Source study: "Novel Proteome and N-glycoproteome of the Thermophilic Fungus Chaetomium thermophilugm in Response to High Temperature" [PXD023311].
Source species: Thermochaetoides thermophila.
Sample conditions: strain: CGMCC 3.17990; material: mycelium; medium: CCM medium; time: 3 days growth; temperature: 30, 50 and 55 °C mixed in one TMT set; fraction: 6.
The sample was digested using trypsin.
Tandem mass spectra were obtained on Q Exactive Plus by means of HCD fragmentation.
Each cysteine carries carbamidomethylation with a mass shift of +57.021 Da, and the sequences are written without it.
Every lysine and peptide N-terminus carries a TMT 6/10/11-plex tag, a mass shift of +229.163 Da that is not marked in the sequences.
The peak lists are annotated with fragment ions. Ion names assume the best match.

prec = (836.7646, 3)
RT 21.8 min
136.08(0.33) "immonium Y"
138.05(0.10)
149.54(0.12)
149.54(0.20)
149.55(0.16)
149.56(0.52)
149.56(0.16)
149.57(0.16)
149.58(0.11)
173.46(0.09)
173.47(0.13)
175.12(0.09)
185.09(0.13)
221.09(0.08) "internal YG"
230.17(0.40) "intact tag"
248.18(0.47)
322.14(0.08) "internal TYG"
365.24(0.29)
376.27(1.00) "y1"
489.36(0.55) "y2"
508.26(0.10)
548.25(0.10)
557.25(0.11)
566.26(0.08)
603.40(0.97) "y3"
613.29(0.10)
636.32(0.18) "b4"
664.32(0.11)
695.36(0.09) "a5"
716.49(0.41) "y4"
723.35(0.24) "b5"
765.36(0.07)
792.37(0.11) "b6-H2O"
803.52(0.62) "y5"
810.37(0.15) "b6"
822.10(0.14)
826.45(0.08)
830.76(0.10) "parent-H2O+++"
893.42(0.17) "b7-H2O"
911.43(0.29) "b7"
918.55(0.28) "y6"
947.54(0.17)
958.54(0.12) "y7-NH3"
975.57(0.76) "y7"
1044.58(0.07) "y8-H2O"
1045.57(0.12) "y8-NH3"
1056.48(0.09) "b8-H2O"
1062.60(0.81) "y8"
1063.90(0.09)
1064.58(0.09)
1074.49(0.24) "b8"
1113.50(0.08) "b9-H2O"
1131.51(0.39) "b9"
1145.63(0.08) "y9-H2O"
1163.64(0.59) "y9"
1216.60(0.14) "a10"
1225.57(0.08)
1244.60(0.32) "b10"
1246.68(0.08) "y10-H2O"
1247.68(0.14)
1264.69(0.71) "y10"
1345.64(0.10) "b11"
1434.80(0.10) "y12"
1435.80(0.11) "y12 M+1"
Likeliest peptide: GADYSSTYGITTSGDSLNLK
Posterior probability: 0.99
Modifications: only the fixed ones | Formula: C103[13C]8H176N24[15N]2O39 | Precursor mass error: -3.1 ppm | Intensity explained: 73% | Protein match: Glucanase (CTHT_0031000, G0S477) | Precursor neutral mass: 2507.272 Da | Peptide ends: one end was not made by the enzyme